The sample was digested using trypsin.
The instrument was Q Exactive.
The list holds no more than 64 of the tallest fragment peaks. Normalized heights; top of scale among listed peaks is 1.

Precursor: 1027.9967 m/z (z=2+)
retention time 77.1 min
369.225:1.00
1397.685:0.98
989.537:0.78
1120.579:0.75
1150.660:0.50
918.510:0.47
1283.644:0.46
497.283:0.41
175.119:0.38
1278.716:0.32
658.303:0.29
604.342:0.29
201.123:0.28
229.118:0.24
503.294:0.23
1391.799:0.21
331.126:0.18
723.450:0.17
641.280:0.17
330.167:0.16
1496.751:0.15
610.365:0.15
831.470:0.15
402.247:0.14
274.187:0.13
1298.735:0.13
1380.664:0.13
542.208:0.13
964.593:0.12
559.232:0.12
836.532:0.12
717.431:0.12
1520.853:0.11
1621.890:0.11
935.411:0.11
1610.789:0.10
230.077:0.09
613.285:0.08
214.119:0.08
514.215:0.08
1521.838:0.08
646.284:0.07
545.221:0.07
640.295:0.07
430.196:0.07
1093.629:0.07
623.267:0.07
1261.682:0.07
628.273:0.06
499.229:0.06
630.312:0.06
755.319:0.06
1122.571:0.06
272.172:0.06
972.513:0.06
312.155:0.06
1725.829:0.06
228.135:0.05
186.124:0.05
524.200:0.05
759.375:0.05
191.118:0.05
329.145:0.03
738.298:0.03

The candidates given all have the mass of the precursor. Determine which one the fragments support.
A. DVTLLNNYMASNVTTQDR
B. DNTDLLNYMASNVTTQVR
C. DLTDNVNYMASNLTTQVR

Answer: C
Matches among the b and y ions: 1 for A, 9 for B and 20 for C.

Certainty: high
Marked peaks:
ion	m/z
y12+	1397.685
y9+	989.537
y10+	1120.579
y8+	918.510
y11+	1283.644
y1+	175.119
b6+	658.303
y5+	604.342
a2+	201.123
b2+	229.118
y4+	503.294
internal TDN	331.126
b6-NH3+	641.280
b3+	330.167
y13+	1496.751
y7+	831.470
y3+	402.247
y2+	274.187
y12-NH3+	1380.664
b5-NH3+	542.208
b5+	559.232
y6+	717.431
b8+	935.411
y14+	1610.789
internal DN	230.077
internal NV	214.119
b6-H2O+	640.295
internal TDNV	430.196
a6+	630.312
b7-NH3+	755.319
y9-NH3+	972.513
b3-H2O+	312.155
y15+	1725.829
internal NL	228.135
internal NV-CO	186.124
internal DNV	329.145